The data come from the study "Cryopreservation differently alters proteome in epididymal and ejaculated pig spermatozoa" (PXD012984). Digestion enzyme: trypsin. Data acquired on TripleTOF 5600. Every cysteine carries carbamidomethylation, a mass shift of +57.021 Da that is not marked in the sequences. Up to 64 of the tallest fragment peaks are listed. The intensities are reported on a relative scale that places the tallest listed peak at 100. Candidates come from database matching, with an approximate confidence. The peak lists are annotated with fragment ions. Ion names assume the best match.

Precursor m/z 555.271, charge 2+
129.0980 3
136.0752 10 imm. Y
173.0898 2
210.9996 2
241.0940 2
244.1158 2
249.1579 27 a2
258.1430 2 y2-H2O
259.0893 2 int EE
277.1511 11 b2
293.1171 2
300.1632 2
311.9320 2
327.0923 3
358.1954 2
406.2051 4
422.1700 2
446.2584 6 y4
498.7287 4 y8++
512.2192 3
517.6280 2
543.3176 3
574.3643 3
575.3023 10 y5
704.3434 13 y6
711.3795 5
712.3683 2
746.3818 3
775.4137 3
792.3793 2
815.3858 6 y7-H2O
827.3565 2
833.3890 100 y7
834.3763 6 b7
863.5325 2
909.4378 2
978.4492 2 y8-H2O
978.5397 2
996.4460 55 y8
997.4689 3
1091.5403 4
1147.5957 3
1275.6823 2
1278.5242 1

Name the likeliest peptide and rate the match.
IYEEEGLEK
Reliability: confident, 99%

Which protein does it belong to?
Cytosolic 5'-nucleotidase 1B (LOC100516797, A0A4X1U7R5), residues 348 to 356; number of other genes with the same peptide: 4.